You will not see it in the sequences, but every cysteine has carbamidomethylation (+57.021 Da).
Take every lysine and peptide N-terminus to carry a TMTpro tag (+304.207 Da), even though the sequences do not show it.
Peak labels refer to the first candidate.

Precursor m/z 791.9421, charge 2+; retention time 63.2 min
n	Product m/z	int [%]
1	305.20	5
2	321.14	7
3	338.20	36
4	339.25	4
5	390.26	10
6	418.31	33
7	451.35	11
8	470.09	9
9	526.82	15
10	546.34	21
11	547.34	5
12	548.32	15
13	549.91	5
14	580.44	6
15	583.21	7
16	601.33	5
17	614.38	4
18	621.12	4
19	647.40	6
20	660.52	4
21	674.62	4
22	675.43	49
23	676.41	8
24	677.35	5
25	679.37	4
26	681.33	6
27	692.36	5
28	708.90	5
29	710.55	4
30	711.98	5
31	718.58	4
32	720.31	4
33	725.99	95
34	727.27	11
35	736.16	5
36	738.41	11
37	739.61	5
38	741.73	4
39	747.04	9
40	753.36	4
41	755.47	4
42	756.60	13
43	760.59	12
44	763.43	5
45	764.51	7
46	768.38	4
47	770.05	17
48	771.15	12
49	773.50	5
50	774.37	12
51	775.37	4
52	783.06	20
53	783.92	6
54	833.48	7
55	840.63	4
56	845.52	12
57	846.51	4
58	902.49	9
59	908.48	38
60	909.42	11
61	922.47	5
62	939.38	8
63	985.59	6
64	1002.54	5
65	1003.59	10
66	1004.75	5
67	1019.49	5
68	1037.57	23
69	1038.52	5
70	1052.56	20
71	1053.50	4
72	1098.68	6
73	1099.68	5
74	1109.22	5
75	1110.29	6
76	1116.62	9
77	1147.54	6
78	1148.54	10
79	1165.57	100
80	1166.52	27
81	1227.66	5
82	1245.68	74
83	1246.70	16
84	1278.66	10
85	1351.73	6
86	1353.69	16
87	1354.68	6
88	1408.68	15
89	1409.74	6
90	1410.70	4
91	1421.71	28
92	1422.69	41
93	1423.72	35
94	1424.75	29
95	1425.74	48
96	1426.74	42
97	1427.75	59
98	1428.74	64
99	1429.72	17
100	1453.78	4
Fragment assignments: 321.14: y2-NH3, 338.20: y2, 390.26: a1, 418.31: b1, 546.34: b2, 547.34: b2 M+1, 580.44: y4, 647.40: a3, 675.43: b3, 676.41: b3 M+1, 681.33: y5, 720.31: y6-H2O, 738.41: y6, 783.06: parent-H2O++, 845.52: b5, 846.51: b5 M+1, 902.49: b6, 908.48: y8, 909.42: y8 M+1, 985.59: b7-H2O, 1003.59: b7, 1004.75: b7 M+1, 1019.49: y9-H2O, 1037.57: y9, 1038.52: y9 M+1, 1098.68: b8-H2O, 1116.62: b8, 1147.54: y10-H2O, 1148.54: y10-NH3, 1165.57: y10, 1166.52: y10 M+1, 1227.66: b9-H2O, 1245.68: b9, 1246.70: b9 M+1, 1408.68: b10, 1409.74: b10 M+1
Proposed peptide: LQELGGTLEYR
Assignment confidence: 0.99
Mods: only the fixed ones; Formula: C64[13C]7H116N16[15N]2O22; Mass error: +0.6 ppm; Intensity explained: 43%; Backbone bonds with an ion: 9 of 10; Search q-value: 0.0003; From protein: Thiamine-triphosphatase (THTPA, Q9BU02); Precursor neutral mass: 1581.870 Da; Order not fixed by the main ion series: L4-G5

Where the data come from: Taxonomy: Homo sapiens. Sample conditions: material: retina (macular punch inferior to fovea); mixed in multiplex: post-mortem interval 12 h and 18 h, 7 donors; fraction: high pH fraction 23% acetonitrile. Proteins were digested with trypsin. Instrument used: Orbitrap Eclipse. Fragmentation used: CID. Expect fragment mass errors of up to 0.5 m/z.